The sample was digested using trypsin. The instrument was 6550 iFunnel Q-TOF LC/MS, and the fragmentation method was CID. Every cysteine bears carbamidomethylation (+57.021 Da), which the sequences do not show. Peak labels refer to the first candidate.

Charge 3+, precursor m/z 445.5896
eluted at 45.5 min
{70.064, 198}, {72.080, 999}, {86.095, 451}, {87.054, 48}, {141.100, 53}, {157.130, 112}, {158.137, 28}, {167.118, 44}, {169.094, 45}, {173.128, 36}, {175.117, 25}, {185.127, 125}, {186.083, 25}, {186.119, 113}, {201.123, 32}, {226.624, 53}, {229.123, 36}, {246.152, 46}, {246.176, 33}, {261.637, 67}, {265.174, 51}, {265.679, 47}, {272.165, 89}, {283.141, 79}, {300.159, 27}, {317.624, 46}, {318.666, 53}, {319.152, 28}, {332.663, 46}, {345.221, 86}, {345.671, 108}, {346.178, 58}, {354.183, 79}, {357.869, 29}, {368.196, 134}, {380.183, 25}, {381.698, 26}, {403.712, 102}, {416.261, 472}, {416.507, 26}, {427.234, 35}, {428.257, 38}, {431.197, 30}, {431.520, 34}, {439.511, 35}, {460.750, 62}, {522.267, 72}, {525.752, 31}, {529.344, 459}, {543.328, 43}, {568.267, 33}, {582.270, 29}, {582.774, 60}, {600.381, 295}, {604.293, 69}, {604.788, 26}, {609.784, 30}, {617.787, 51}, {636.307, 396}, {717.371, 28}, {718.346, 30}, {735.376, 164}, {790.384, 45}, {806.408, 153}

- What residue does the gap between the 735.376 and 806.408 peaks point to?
  Peak-to-peak difference 71.032; matches alanine (A), residue mass 71.037.

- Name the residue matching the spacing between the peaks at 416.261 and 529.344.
  The spacing of 113.083 matches leucine or isoleucine (L/I), whose residue mass is 113.084.

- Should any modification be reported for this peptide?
  No modification to report.

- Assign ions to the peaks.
  175.117: y1, 246.152: y2, 345.221: y3, 416.261: y4, 529.344: y5, 265.174: y5++, 600.381: y6, 283.141: b4, 354.183: b5, 522.267: b7, 636.307: b8, 735.376: b9, 806.408: b10, 717.371: b9-H2O, 718.346: b9-NH3, 141.100: a2, 185.127: internal-AI, 70.064: imm(P), 72.080: imm(V), 86.095: imm(L/I), 87.054: imm(N)

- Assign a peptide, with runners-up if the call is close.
    APGGAPANVAIAVAR - 99%